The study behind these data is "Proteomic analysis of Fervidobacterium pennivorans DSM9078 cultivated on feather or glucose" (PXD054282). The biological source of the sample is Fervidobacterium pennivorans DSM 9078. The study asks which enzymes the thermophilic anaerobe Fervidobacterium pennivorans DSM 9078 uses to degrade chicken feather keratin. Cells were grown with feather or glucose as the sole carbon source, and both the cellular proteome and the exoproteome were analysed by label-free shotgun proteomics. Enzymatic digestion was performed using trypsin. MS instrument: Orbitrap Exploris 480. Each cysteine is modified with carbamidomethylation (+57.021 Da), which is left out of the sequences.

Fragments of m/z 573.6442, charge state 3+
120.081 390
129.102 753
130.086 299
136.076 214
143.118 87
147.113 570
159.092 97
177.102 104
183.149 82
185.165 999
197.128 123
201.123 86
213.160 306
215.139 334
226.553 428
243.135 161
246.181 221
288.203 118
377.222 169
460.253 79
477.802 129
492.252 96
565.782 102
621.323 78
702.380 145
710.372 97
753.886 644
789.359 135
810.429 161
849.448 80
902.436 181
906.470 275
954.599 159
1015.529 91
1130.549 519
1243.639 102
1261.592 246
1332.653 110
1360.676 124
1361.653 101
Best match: VLSGMDRLEIIN(+0.98)MVK [0.98]
Calculated mass: 1717.9107 Da; Precursor mass error: +0.1 ppm; Bond coverage: 7 of 14; Observed mass: 1717.911 Da
Explained peaks:
129.102: y1-18
130.086: y1-17
147.113: y1
185.165: a2
213.160: b2
246.181: y2
377.222: y3
492.252: y4
710.372: y12(2+)
753.886: y13(2+)
810.429: y14(2+)